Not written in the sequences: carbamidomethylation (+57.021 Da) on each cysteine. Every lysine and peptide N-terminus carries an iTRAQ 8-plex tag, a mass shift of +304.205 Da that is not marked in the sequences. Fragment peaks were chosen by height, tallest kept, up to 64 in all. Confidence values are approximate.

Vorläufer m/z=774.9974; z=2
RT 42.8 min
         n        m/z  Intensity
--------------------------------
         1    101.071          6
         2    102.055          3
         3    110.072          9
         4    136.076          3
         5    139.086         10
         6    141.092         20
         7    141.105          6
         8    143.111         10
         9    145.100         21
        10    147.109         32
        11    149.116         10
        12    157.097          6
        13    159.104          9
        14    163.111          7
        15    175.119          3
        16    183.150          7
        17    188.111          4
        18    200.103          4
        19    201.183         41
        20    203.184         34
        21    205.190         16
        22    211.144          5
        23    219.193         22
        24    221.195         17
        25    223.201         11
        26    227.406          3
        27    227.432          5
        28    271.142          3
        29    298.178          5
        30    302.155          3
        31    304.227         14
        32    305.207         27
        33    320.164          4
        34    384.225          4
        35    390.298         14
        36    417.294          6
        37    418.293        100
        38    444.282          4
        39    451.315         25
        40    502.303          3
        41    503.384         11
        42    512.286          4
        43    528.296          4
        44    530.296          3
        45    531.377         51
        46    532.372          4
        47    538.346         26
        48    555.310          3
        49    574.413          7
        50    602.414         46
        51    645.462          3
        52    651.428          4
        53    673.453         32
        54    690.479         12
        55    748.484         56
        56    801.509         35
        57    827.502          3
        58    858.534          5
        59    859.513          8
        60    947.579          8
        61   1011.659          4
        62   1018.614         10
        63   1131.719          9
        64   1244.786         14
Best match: LLAAQPLSK
Chance of being right: 0.99
Close rivals: nothing close
Monoisotopic mass: 1547.9860 Da
Precursor mass error: -3.7 ppm
Share of listed intensity explained: 51%
Bond coverage: 8 of 8
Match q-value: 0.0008
Precursor neutral mass: 1547.980 Da
Annotation:
* 101.071 = imm. Q
* 183.150 = internal PL-28
* 200.103 = internal AQ
* 211.144 = internal PL
* 390.298 = a1
* 418.293 = b1
* 451.315 = y1
* 503.384 = a2
* 531.377 = b2
* 538.346 = y2
* 574.413 = a3
* 602.414 = b3
* 651.428 = y3
* 673.453 = b4
* 748.484 = y4
* 801.509 = b5
* 858.534 = y5-18
* 859.513 = y5-17
* 947.579 = y6
* 1018.614 = y7

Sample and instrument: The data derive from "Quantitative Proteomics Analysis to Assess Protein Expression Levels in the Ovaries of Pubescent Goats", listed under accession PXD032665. The specimen is from Capra hircus. The sample: strain: Anhui white goat; material: ovary; itraq mix: prepubertal and pubertal ovaries. The digest was prepared with trypsin. For these measurements the instrument was Q Exactive HF.